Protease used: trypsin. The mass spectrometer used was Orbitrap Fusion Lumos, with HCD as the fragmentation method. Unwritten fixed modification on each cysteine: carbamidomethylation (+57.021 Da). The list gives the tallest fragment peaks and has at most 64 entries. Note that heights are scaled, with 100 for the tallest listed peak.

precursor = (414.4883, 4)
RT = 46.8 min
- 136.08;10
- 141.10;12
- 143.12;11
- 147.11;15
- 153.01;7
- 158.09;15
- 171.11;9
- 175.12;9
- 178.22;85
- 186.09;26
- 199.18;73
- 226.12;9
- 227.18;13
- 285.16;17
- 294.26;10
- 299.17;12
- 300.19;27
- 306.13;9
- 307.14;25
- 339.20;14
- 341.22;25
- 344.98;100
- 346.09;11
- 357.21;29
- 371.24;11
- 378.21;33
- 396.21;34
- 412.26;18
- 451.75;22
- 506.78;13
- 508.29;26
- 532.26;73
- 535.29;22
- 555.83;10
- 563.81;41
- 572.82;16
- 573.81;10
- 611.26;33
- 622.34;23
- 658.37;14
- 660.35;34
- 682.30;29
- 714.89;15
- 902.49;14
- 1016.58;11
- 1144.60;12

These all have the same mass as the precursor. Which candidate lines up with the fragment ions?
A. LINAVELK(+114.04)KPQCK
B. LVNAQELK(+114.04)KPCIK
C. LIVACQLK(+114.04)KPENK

Answer: A

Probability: 95%
Peak annotations:
147.11: y1+
158.09: int NA-CO
186.09: int NA
199.18: a2+
226.12: int PQ
227.18: b2+
285.16: int NAV
299.17: int INA
307.14: y2+
341.22: b3+
371.24: int K(+114.04)K
412.26: b4+
451.75: y6++
508.29: y7++
532.26: y4+
563.81: y8-H2O++
572.82: y8++
622.34: y9++
660.35: y5+
714.89: y11++
902.49: y6+
1144.60: y8+